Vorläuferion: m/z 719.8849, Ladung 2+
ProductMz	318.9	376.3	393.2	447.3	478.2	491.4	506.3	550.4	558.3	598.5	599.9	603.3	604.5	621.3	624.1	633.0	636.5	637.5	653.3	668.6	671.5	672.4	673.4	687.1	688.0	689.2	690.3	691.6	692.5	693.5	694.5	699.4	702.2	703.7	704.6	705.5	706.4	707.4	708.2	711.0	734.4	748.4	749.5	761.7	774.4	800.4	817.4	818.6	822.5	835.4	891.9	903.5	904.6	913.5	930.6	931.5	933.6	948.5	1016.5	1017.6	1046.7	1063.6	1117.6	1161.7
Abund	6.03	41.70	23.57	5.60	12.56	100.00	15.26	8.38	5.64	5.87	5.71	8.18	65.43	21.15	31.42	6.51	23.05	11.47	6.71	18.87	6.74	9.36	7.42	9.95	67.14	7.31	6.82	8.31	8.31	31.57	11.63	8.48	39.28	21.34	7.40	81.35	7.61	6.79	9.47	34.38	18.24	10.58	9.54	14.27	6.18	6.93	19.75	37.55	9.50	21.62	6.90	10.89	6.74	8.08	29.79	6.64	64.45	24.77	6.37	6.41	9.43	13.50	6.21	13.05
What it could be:
1) YNDIDLTIDK(tmt) (99%)
Chemical formula: C61[13C]4H104N13[15N]O22; Theoretical neutral mass: 1437.7554 Da; Precursor mass error: -0.1 ppm; Explained intensity: 56%; Protein's organism: Homo sapiens; Observed mass: 1437.755 Da; Residues whose order the peaks leave open: Y1-N2
Peak identities:
376.3 y1
393.2 b3
478.2 a4
491.4 y2
506.3 b4
603.3 b5-H2O
604.5 y3
621.3 b5
705.5 y4
711.0 p-H2O++
734.4 b6
817.4 b7-H2O
818.6 y5
835.4 b7
930.6 b8-H2O
933.6 y6
948.5 b8
1046.7 y7
1063.6 b9
1161.7 y8

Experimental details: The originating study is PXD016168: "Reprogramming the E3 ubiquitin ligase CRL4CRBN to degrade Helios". Biological source: Homo sapiens. Recorded for this sample: run type: fraction series; strain: Jurkat; material: cells; health: T-cell acute lymphoblastic leukemia cell line; time: 4 hours; tmt channels: vehicle (DMSO) x3, ALV1 1 µM, ALV2 1 µM; fraction: 22. Cleaved with trypsin. The spectra come from Orbitrap Fusion Lumos, and fragmentation was by CID. Fragment m/z values are accurate only to about 0.5.